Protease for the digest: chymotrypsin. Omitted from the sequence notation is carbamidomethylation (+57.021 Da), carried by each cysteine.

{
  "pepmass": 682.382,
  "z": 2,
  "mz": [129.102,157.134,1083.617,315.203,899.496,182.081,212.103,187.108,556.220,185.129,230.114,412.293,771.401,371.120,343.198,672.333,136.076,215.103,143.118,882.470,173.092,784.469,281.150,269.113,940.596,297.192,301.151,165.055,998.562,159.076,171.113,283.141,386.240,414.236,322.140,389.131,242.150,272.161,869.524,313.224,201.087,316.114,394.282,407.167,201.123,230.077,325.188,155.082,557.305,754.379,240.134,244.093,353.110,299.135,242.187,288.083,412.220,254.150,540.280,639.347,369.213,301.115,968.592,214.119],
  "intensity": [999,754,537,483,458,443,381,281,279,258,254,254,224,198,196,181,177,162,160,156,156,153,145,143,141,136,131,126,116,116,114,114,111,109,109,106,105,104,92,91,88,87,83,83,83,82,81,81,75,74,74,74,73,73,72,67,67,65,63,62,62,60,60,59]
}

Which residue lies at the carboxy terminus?
That is tyrosine (Y).

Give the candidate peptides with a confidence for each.
AIKVKTNNVDVY 0.99

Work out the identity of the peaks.
y1 (182.081); y2 (281.150); b2 (185.129); b3 (313.224); b4 (412.293); b8 (869.524); b9 (968.592); b10 (1083.617); b4-H2O (394.282); a2 (157.134); a9 (940.596); imm. Y (136.076)

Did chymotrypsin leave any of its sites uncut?
No missed sites.

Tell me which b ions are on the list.
b2, b3, b4, b8, b9 and b10.

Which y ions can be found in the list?
y1 and y2.